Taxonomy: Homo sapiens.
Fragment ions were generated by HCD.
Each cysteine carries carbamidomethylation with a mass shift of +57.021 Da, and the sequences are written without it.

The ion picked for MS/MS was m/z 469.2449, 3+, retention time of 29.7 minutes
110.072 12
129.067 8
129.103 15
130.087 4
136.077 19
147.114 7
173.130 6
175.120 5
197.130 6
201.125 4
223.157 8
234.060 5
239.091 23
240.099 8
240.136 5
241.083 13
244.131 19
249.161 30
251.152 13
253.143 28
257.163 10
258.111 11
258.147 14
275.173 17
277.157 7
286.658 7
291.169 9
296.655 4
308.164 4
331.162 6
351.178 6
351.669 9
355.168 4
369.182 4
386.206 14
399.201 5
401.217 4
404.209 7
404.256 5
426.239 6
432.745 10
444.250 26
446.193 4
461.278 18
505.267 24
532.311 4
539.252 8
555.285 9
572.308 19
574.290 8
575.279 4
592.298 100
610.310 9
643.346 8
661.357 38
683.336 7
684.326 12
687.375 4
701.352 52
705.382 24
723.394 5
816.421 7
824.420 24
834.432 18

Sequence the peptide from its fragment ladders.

Taking the precursor at m/z 469.2449 with its charge of 3+, we get a neutral mass of 1404.713 Da.

y ladder, starting at 19.018 for water plus a proton, read from the C-terminus:
y1 147.114: +128.096 = K
y2 275.173: +128.059 = Q
y4 505.267: +230.094 = a gap that could be E + T, or M + V
y5 592.298: +87.031 = S
y6 705.382: +113.084 = L/I
y7 834.432: +129.050 = E
Final y -> MH+: 571.29 = a stretch of undetermined residues

Reading the b ions from the N-terminus, with a proton (1.007) as the start:
b2 244.131: +243.124 = a gap that could be D + K, or R + S
b3 331.162: +87.031 = S
b4 444.250: +113.088 = L/I
b5 572.308: +128.058 = Q
b6 701.352: +129.044 = E

Together the steps give <gap 243.124>SLQELS<gap 230.094>QK, with each open stretch written as its mass. Leu and Ile weigh the same, so both are written L.

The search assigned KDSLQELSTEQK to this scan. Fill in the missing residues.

KD accounts for the 243.124 gap (calc. 243.122).
TE accounts for the 230.094 gap (calc. 230.090).
Calculated mass 1404.710 Da; observed 1404.713 Da.

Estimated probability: 0.90
Peak identities: 129.103 is y1-H2O+, 130.087 is y1-NH3+, 147.114 is y1+, 173.130 is internal SL-CO, 201.125 is internal SL, 240.099 is internal QE-H2O, 244.131 is b2+, 257.163 is y2-H2O+, 258.111 is internal QE, 258.147 is y2-NH3+, 275.173 is y2+, 286.658 is b5++, 296.655 is y5++, 331.162 is b3+, 351.178 is b6++, 386.206 is y3-H2O+, 426.239 is b4-H2O+, 444.250 is b4+, 446.193 is internal STEQ, 505.267 is y4+, 555.285 is b5-NH3+, 572.308 is b5+, 574.290 is y5-H2O+, 575.279 is y5-NH3+, 592.298 is y5+, 683.336 is b6-H2O+, 684.326 is b6-NH3+, 687.375 is y6-H2O+, 701.352 is b6+, 705.382 is y6+, 816.421 is y7-H2O+, 834.432 is y7+